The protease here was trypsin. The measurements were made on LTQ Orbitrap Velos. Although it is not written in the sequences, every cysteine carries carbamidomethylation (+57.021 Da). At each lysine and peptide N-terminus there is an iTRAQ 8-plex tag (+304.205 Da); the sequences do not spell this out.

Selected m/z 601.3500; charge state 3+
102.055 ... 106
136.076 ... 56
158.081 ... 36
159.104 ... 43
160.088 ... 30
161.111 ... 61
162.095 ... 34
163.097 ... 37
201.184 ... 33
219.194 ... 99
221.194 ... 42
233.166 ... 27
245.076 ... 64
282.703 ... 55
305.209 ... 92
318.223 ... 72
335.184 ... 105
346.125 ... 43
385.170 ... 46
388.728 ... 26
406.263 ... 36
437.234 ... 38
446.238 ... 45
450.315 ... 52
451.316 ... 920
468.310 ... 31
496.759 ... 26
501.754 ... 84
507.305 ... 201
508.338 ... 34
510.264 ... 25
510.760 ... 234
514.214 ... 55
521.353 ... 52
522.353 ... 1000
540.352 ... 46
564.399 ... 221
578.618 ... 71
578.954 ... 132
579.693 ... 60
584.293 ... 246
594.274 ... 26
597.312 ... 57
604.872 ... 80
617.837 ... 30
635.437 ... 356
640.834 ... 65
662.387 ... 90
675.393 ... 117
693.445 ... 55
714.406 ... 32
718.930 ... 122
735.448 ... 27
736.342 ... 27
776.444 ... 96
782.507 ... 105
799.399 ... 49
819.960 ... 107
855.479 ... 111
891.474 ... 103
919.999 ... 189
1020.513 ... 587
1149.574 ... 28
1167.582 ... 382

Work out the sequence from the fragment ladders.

The precursor m/z of 601.3500 at charge 3+ translates to a neutral mass of 1801.028 Da.

The y series goes from the C-terminus, and its starting value is water plus a proton (19.018):
y1 451.316: +432.298 = K(+304.21)
y2 522.353: +71.037 = A
y3 635.437: +113.084 = L/I
y4 782.507: +147.070 = F
What remains between the final y ion and the whole peptide (MH+)? 1019.53 = a stretch of undetermined residues

The b ions, taken from the N-terminus, build up from a proton (1.007):
b1 406.263: +405.256 = T with the terminal +304.21
b2 507.305: +101.042 = T
b4 675.393: +168.088 = possibly A + P (order not shown)
b5 776.444: +101.051 = T
b6 891.474: +115.030 = D
b7 1020.513: +129.039 = maybe E
b8 1167.582: +147.069 = F
MH+ less water exceeds the last b ion by 616.44, corresponding to a stretch of undetermined residues

Sequence with mass gaps: TT{168.088}TD{129.039}FLAK. L = Leu or Ile.

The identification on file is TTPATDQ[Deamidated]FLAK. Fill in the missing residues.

Gap 168.088 -> PA (168.090)
Gap 129.039 -> Q[Deamidated] (129.043)
The whole peptide comes to 1801.008 Da, against 1801.028 measured.

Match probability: 99%
Identified fragments:
245.076  internal-DQ[Deamidated]
318.223  y3++
346.125  internal-TDQ[Deamidated]
385.170  internal-PATD
406.263  b1
451.316  y1
507.305  b2
514.214  internal-PATDQ[Deamidated]
522.353  y2
635.437  y3
675.393  b4
776.444  b5
782.507  y4
891.474  b6
1020.513  b7
1149.574  b8-H2O
1167.582  b8